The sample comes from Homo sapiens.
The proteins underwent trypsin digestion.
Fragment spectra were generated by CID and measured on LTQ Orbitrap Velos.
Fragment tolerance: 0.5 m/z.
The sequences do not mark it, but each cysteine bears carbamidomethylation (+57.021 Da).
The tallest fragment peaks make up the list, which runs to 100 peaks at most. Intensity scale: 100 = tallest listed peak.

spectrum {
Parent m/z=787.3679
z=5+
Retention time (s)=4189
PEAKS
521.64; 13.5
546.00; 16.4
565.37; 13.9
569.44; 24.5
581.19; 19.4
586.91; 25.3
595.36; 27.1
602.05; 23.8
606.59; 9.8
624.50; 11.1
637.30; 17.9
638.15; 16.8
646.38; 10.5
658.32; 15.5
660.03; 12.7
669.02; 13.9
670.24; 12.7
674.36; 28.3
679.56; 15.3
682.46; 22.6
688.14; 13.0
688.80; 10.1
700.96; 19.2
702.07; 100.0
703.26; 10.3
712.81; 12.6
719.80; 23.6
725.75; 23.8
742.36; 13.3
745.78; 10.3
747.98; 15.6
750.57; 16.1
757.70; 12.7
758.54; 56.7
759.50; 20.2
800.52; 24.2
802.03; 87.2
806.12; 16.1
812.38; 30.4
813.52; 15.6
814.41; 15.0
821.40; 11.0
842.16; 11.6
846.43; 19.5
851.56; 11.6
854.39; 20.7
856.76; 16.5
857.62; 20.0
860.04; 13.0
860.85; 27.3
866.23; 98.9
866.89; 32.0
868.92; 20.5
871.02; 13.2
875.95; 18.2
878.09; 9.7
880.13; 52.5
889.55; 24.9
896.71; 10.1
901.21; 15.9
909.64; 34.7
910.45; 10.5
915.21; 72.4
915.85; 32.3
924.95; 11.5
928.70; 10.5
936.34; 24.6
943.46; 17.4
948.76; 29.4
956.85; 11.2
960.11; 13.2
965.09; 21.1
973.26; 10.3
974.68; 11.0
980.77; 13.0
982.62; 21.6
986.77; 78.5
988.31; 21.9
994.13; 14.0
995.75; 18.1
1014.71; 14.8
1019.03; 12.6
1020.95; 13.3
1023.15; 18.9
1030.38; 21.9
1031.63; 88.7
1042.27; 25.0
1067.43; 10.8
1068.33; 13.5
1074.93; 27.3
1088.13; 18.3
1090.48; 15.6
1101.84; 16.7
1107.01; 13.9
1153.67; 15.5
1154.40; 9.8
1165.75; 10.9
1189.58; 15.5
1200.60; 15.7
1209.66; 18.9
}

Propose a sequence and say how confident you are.
VKDM(ox)ENLEDVFYQMIDESQSLSLCGMVWEHRK
How sure: very strong

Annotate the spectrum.
569.44 is y4, 702.07 is y11(2+), 758.54 is y12(2+), 802.03 is y13(2+), 812.38 is y20(3+), 846.43 is b7, 854.39 is y6, 880.13 is b14(2+), 909.64 is y15(2+) or y22-H2O(3+), 915.85 is y22(3+), 986.77 is y24(3+), 994.13 is b16(2+), 1031.63 is y17(2+), 1088.13 is y18(2+), 1090.48 is b9, 1153.67 is y19(2+), 1189.58 is b10, 1209.66 is b20(2+)